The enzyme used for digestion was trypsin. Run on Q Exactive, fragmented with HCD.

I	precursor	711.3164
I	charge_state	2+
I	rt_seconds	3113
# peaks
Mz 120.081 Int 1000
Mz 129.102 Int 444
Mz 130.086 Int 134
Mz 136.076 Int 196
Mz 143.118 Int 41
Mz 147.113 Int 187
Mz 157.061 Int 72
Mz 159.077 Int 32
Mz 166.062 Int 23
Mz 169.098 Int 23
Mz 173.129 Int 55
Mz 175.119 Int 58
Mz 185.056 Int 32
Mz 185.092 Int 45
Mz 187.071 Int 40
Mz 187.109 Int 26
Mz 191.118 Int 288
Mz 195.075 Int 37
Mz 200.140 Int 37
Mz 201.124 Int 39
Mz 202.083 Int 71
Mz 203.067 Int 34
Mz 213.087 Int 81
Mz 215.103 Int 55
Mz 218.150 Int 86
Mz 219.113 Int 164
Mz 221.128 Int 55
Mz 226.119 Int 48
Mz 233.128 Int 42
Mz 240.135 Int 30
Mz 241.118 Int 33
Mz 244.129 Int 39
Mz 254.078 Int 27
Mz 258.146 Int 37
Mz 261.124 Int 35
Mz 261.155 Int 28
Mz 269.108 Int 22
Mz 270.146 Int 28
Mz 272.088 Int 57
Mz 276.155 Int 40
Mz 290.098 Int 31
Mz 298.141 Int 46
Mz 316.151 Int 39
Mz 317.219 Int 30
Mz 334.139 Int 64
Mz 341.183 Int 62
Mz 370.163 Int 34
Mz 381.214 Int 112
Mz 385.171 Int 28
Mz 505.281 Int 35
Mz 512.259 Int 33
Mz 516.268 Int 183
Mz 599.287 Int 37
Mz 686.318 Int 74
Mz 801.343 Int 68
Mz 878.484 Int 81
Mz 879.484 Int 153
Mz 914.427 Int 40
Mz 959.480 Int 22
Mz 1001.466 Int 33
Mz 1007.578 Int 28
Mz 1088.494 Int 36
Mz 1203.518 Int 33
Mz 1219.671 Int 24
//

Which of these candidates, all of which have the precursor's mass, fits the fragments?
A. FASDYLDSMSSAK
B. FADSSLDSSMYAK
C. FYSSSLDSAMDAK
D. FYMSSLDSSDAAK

Candidate B.

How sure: 99%
Assigned peaks:
- F immonium, 120.081
- y1-H2O, 129.102
- a2, 191.118
- Y immonium, 136.076
- y1, 147.113
- b2, 219.113
- y1-NH3, 130.086
- y3, 381.214
- y2, 218.150
- y6, 686.318
- y7, 801.343
- b3, 334.139
- int DSS-H2O, 272.088
- int SLD-H2O, 298.141
- int AD, 187.071
- y8, 914.427
- y2-NH3, 201.124
- int SLD, 316.151
- y5, 599.287
- y2-H2O, 200.140
- y10, 1088.494
- int DS, 203.067
- y11, 1203.518
- y9, 1001.466
- y4, 512.259
- int AD-CO, 159.077
- int DS-H2O, 185.056
- int DSS, 290.098